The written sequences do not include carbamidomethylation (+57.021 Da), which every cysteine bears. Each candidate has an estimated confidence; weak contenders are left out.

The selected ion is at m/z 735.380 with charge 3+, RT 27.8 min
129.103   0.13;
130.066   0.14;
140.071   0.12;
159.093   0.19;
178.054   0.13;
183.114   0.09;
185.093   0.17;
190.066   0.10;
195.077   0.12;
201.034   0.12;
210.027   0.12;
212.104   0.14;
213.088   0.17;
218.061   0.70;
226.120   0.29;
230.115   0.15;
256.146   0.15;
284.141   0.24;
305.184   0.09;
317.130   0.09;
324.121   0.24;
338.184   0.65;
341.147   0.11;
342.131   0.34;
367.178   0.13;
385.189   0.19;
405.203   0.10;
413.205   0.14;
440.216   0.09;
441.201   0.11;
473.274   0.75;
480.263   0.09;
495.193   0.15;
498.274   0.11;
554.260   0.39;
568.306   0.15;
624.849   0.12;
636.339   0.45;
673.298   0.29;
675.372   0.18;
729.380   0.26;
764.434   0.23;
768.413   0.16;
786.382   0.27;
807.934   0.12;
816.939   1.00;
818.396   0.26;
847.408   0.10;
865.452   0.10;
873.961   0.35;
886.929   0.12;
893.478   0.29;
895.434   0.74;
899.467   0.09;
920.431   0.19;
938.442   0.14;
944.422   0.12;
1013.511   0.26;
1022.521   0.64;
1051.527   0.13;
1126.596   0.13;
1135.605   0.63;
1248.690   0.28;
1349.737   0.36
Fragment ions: 129.103 [y1-H2O], 159.093 [W immonium], 212.104 [b2-H2O], 213.088 [b2-NH3], 226.120 [internal PAG], 230.115 [b2], 256.146 [internal PW-CO], 284.141 [internal PW], 305.184 [y3], 341.147 [b3-H2O], 342.131 [b3-NH3], 367.178 [internal PWT-H2O], 385.189 [internal PWT], 440.216 [b4-H2O], 441.201 [b4-NH3], 473.274 [y5], 498.274 [internal PWTI], 554.260 [b5-H2O], 568.306 [y10++], 624.849 [y11++], 636.339 [y6], 675.372 [y12++], 729.380 [parent-H2O+++], 764.434 [y7], 768.413 [y13++], 807.934 [y14-H2O++], 816.939 [y14++], 865.452 [y15-NH3++], 873.961 [y15++], 893.478 [y8], 938.442 [b8-H2O], 1022.521 [y9], 1051.527 [b9-H2O], 1135.605 [y10], 1248.690 [y11], 1349.737 [y12]
Top hit: QTEVNPWTIIEEKYPAGTK
Estimated probability: 99%
Mods: none
Theoretical neutral mass: 2203.1161 Da
Intensity explained: 62%
Cleavages seen: 13 of 18
Residues the ladder does not order: Q1-T2, E3-V4, P15-A16, G17-K19

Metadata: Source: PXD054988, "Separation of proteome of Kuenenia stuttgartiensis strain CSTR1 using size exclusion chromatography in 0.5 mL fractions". Species of origin: Candidatus Kuenenia stuttgartensis. The sample: run type: fraction series; strain: CSTR1; material: cell extract; extract: size exclusion fraction F4 (0.5 mL); fraction: F4. Digestion of the proteins employed trypsin. The fragmentation method was HCD, and the measurements were made on Orbitrap Fusion.